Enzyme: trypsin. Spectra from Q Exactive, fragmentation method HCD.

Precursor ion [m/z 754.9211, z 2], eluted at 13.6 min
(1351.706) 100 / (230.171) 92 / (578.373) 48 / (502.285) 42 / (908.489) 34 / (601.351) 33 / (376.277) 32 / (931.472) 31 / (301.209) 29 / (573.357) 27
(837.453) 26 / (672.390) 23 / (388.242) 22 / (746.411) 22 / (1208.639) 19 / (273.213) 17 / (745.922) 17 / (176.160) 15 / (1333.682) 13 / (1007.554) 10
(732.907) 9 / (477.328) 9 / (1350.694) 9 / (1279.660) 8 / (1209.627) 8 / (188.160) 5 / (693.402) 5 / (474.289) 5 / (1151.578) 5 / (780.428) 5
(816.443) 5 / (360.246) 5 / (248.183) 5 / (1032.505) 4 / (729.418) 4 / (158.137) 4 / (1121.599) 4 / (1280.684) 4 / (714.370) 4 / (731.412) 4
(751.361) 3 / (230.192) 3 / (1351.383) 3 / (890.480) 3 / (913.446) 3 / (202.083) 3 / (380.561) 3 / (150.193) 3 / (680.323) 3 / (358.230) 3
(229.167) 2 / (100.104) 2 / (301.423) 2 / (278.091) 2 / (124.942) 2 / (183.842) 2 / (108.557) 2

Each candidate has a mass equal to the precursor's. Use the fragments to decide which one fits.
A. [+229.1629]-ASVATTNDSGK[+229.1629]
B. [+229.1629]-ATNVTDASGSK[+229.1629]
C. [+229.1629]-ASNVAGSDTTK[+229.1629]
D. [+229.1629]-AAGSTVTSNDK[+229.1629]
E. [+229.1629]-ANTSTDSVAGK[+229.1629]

Candidate C, [+229.1629]-ASNVAGSDTTK[+229.1629]. Number of matched b and y ions: 5 for A, 3 for B, 19 for C, 3 for D and 3 for E.

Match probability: 99%
Peaks accounted for: int. SN = 202.083; intact tag = 230.171; a1 = 273.213; b1 = 301.209; a2 = 360.246; y1 = 376.277; b2 = 388.242; a3 = 474.289; y2 = 477.328; b3 = 502.285; a4 = 573.357; y3 = 578.373; b4 = 601.351; b5 = 672.390; y4 = 693.402; b6 = 729.418; p-H2O++ = 745.922; p-NH3++ = 746.411; y5 = 780.428; b7 = 816.443; y6 = 837.453; y7-H2O = 890.480; y7 = 908.489; b8-H2O = 913.446; b8 = 931.472; y8 = 1007.554; b9 = 1032.505; y9 = 1121.599; y10 = 1208.639